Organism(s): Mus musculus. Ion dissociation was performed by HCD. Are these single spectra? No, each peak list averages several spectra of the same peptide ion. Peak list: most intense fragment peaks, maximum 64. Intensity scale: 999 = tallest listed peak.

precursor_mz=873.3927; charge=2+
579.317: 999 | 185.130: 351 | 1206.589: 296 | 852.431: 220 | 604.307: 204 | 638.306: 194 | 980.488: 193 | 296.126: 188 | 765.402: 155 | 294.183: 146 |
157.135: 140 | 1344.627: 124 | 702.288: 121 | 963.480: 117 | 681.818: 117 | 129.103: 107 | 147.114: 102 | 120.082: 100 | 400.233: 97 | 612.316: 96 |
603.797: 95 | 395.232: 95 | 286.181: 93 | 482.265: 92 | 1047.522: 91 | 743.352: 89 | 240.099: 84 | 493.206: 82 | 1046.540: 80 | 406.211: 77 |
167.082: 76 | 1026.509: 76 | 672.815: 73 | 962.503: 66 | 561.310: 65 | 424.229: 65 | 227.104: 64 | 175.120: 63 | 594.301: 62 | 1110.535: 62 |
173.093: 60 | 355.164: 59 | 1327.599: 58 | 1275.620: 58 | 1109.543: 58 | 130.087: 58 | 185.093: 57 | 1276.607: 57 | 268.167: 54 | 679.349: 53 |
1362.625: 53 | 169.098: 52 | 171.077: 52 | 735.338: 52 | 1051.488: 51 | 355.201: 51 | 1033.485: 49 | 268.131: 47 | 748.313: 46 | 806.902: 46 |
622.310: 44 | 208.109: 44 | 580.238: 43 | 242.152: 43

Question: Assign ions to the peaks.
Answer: y1 147.114, y2 294.183, y3 395.232, y4 482.265, y5 579.317, y6 765.402, y7 852.431, y8 980.488, y9 1109.543, y10 1206.589, y10++ 603.797, b2 185.130, b3 286.181, y1-H2O 129.103, y1-NH3 130.087, y5-H2O 561.310, y11-H3PO4 1275.620, y11-H3PO4++ 638.306, y12-H3PO4++ 681.818, b3-H2O 268.167, b4-H2O 355.201, a2 157.135, internal PS-H2O 167.082, internal AT 173.093, internal PS 185.093, internal PE 227.104, internal PEQ 355.164, imm F 120.082, y9 isotope 1110.535, y11-H3PO4 isotope 1276.607

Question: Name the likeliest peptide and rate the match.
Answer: LATSS[Phospho]PEQSWPSTFK
Match probability: 0.95